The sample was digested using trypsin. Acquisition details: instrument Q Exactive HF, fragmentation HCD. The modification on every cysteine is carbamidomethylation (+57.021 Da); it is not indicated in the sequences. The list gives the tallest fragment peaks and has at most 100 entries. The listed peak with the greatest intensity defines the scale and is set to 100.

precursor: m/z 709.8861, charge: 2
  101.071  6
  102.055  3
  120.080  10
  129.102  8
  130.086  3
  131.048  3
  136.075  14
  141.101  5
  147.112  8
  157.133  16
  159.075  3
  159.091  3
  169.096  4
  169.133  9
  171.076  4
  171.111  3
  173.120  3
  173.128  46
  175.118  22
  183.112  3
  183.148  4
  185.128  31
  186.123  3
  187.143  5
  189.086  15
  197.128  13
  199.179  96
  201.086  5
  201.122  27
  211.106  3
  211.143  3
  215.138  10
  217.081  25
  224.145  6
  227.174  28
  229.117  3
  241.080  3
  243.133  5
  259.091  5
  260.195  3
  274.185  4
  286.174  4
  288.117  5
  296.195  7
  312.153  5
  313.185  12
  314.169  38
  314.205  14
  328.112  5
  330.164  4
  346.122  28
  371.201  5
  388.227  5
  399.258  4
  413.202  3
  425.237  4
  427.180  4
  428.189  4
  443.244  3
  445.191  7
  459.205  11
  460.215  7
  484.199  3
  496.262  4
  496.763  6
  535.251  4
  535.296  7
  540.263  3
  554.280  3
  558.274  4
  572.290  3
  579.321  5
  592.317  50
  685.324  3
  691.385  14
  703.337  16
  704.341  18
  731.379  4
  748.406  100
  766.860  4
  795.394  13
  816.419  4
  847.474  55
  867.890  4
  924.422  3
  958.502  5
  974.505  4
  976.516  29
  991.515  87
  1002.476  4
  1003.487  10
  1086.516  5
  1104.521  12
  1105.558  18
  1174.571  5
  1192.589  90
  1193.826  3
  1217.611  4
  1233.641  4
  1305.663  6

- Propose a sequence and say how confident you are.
  LISEEVGVGFNVR 99%

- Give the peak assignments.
  748.406 -> y7, 199.179 -> a2, 1192.589 -> y11, 847.474 -> y8, 592.317 -> y5, 173.128 -> internal IS-CO, 976.516 -> y9, 227.174 -> b2, 346.122 -> internal SEE, 201.122 -> internal IS, 217.081 -> internal SE, 175.118 -> y1, 1105.558 -> y10, 189.086 -> internal SE-CO, 691.385 -> y6, 314.205 -> b3, 313.185 -> internal VGVG, 459.205 -> internal ISEE, 120.080 -> imm(F), 445.191 -> internal SEEV, 535.296 -> y4, 296.195 -> b3-H2O, 1305.663 -> y12, 1174.571 -> y11-H2O, 312.153 -> internal ISE-H2O, 328.112 -> internal SEE-H2O, 371.201 -> y3-NH3, 958.502 -> y9-H2O, 259.091 -> internal EE, 388.227 -> y3, 731.379 -> y7-NH3, 425.237 -> b4-H2O, 274.185 -> y2, 330.164 -> internal ISE, 102.055 -> imm(E), 572.290 -> b5, 554.280 -> b5-H2O, 443.244 -> b4, 229.117 -> internal EV, 241.080 -> internal EE-H2O, 183.112 -> internal IS-H2O, 211.106 -> internal EV-H2O

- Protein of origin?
  DUF1995 domain-containing protein (C24_LOCUS23364, A0A5S9Y7W3, Arabidopsis thaliana), residues 234 to 246 (shared; other genes: 3).